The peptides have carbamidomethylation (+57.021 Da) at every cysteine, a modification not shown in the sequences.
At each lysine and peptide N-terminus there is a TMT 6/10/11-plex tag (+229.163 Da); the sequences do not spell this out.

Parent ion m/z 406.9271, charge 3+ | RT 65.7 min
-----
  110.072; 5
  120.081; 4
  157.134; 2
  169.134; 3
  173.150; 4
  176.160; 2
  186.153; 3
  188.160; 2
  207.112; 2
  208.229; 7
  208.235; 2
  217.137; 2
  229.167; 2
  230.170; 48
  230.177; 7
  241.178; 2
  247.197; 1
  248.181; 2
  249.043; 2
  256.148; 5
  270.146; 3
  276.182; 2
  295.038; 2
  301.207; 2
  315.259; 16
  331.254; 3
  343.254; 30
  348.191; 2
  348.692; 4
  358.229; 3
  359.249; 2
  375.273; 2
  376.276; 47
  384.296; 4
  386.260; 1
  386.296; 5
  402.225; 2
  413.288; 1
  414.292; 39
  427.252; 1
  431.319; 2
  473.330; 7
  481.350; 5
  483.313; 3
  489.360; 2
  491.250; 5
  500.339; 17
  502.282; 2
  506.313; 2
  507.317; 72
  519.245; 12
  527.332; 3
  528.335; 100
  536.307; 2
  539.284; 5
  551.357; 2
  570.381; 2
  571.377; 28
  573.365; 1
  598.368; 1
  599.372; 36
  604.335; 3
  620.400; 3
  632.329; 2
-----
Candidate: IANAIMK
Probability: 0.99
Alternative assignments: none
Modified residues: only the fixed ones
Molecular formula: C49[13C]8H101N11[15N]2O13S
Calculated monoisotopic mass: 1217.7572 Da
Explained intensity: 74%
Bonds covered: 6 of 6
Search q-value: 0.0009
Protein match: Fumarate hydratase, mitochondrial (FH, P07954)
Species: Homo sapiens
Fragment ions: whole tag 230.170; a1 315.259; b1 343.254; y1-NH3 359.249; y1 376.276; a2 386.296; b2 414.292; a3 500.339; y2 507.317; b3 528.335; a4 571.377; b4 599.372; y3 620.400

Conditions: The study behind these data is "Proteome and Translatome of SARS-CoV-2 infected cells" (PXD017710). Sample organism: Homo sapiens. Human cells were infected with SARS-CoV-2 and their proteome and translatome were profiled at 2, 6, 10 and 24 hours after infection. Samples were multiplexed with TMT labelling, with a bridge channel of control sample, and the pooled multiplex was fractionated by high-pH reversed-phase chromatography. Experimental condition: run type: fraction series; material: cells; fraction: 7. Proteolytic enzyme: trypsin. Setup: Q Exactive HF, HCD.